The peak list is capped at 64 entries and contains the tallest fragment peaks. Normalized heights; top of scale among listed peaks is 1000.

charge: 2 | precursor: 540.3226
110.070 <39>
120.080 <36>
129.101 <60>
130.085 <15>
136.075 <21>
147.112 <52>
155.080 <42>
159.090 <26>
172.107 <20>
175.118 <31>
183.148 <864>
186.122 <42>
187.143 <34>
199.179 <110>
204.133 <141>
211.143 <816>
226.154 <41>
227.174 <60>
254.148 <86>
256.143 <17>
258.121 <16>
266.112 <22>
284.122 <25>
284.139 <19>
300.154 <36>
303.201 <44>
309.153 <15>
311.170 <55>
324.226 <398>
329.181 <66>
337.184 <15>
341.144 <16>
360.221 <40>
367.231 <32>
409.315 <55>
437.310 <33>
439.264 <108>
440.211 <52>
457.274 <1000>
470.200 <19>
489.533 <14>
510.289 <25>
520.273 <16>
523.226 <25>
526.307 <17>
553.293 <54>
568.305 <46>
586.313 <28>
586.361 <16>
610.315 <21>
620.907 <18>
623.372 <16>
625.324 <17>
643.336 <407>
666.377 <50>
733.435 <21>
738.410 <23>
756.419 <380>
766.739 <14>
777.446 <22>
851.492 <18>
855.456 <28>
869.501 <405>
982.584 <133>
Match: PLLIGEPGVGK
Probability: 0.99
Modifications: none | Chemical formula: C50H86N12O14 | Matched intensity: 86% | Bonds covered: 10 of 10 | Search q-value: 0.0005 | Protein: ATPase AAA-2 domain protein (Fjoh_2583, A5FGR7) | Position in protein: 234-244 | Measured neutral mass: 1078.631 Da | Residues the ladder does not order: none
Interpreted peaks: 457.274: y5, 183.148: a2, 211.143: b2, 643.336: y7, 869.501: y9, 324.226: b3, 756.419: y8, 204.133: y2, 982.584: y10, 199.179: int(LL-28), 254.148: int(PGV), 227.174: int(LL), 129.101: y1-18, 311.170: int(PGVG), 409.315: a4, 147.112: y1, 568.305: y6-18, 303.201: y3, 155.080: int(PG), 186.122: y2-18, 360.221: y4, 300.154: int(IGE), 437.310: b4, 586.313: y6, 284.122: int(GEP), 738.410: y8-18, 266.112: int(GEP-18), 777.446: b8, 851.492: y9-18, 625.324: y7-18, 623.372: b6, 341.144: int(GEPG), 130.085: y1-17

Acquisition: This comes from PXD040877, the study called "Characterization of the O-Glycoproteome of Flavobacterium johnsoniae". The specimen is from Flavobacterium johnsoniae UW101. The protein sample was treated with trypsin for digestion. Spectra from Orbitrap Fusion Lumos.